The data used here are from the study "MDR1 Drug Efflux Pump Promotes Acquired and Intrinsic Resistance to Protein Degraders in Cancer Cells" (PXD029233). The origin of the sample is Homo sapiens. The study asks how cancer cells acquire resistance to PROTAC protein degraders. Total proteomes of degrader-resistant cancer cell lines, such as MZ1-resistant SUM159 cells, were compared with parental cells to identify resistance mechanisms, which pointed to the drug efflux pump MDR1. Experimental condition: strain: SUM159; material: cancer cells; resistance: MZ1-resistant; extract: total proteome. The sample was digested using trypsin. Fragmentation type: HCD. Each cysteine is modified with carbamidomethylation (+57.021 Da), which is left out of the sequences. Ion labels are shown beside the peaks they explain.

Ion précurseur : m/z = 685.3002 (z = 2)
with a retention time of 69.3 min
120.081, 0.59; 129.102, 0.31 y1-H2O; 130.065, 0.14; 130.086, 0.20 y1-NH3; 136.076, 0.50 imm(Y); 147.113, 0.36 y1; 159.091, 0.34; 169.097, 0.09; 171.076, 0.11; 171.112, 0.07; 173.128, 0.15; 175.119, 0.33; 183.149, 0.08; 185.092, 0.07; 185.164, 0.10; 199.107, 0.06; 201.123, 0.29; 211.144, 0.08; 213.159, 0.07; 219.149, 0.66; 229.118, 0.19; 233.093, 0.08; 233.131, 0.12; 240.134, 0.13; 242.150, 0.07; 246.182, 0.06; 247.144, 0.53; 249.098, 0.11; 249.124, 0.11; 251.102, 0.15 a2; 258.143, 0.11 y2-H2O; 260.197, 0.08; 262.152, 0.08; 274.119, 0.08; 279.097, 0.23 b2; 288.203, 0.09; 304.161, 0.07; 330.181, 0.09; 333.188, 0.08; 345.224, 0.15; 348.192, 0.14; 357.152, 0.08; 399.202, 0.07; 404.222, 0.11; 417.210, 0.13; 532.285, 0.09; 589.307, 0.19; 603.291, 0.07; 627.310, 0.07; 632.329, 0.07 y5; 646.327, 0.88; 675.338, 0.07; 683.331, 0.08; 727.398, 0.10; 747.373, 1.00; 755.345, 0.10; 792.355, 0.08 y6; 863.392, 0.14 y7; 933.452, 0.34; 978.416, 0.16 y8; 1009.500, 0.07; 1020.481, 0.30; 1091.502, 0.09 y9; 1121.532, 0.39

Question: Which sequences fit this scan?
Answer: YDLDACDIQEK (confidence 99%)

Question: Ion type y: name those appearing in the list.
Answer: y1, y5, y6, y7, y8 and y9.

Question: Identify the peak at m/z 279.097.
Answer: At m/z 279.097: b2, corresponding to the first 2 residues (YD), charge 1+.

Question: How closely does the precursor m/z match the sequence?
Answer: By calculation the m/z is 685.3006, which means an error of -0.7 ppm.

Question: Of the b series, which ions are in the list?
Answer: b2.